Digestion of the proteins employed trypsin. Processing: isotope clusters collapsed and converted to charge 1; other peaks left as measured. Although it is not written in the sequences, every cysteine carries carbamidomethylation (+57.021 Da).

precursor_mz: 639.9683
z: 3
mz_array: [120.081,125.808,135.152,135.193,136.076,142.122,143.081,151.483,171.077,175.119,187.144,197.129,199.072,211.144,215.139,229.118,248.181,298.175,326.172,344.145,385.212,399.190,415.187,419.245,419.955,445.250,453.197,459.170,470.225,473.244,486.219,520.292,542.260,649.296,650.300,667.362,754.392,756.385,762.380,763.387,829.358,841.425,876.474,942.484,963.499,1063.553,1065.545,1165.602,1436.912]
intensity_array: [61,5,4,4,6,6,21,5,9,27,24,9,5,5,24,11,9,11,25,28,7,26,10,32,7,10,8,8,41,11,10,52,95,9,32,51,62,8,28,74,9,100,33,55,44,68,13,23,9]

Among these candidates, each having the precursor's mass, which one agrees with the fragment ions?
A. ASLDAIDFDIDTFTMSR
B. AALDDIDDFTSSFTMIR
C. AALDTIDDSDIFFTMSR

B, AALDDIDDFTSSFTMIR. The b and y ions that match come to 1 for A, 9 for B and 2 for C.

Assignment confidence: 99%
Annotation: 841.425 (y7) | 754.392 (y6) | 120.081 (Imm-F) | 520.292 (y4) | 667.362 (y5) | 419.245 (y3) | 344.145 (LDD internal) | 175.119 (y1) | 143.081 (b2) | 486.219 (b5) | 829.358 (b8) | 459.170 (DDID internal)